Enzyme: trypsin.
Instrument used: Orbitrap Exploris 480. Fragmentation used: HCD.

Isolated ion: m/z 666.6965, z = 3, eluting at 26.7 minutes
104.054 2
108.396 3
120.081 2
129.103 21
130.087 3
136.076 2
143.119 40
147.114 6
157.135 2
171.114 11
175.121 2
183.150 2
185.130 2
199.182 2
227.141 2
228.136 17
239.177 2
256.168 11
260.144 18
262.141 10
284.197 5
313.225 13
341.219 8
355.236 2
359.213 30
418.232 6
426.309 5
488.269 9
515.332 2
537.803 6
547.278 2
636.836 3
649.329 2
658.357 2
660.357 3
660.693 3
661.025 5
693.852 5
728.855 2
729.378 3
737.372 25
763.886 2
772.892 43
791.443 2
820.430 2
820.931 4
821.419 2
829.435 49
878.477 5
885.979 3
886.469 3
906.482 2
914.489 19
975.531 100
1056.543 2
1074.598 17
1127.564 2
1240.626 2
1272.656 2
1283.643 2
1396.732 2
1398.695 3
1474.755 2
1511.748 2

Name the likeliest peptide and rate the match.
GIGILASNGGNIRDLEGVDK (0.99)

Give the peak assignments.
129.103 y1-H2O
130.087 y1-NH3
143.119 a2
147.114 y1
157.135 internal LA-CO
171.114 b2
185.130 internal LA
228.136 b3
262.141 y2
284.197 internal IGI
313.225 a4
341.219 b4
355.236 internal GILA
418.232 y4
547.278 y5
636.836 y12++
660.357 y6
660.693 prec-H2O+++
661.025 prec-NH3+++
693.852 y13++
728.855 y14-NH3++
737.372 y14++
763.886 y15-H2O++
772.892 y15++
820.430 y16-H2O++
820.931 y16-H2O++ 13C
829.435 y16++
885.979 y17++
914.489 y18++
1272.656 y12
Likely interfering peptide: MKVPSFELQVR (2+), giving y1 175.121, b2 260.144, b3 359.213, y4 515.332, y6 791.443, y7 878.477, y8 975.531, y9 1074.598